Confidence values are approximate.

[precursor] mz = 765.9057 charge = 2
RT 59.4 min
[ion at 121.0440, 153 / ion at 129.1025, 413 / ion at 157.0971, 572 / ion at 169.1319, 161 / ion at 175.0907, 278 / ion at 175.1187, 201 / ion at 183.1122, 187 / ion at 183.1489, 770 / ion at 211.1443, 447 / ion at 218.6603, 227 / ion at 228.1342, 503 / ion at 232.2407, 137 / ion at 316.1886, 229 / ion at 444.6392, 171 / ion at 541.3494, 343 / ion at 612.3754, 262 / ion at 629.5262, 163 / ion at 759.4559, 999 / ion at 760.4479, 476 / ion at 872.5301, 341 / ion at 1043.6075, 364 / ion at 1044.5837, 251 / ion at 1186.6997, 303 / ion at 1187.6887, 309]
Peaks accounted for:
m/z 175.1187: y1
m/z 541.3494: y5
m/z 612.3754: y6
m/z 759.4559: y7
m/z 872.5301: y8
m/z 1043.6075: y10
m/z 157.0971: b2
m/z 228.1342: b3
m/z 129.1025: a2
Rank 1: GVAMEGNIFAPVVAR - very high
Calculated monoisotopic mass: 1529.8024 Da; Error: -3.6 ppm; Neutral mass: 1529.797 Da; Termini: one end was not made by the enzyme

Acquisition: Trypsin shaving of 1e9 conidia for 5 min at 37 C, filtered, acidified, dried; nanoLC (C18, 90 min gradient) on Q Exactive HF, Top15 DDA, positive mode. The sample: material: conidial surface peptides (trypsin shaving); medium: potato dextrose agar. Protein cleavage by trypsin. These spectra were measured on Q Exactive HF.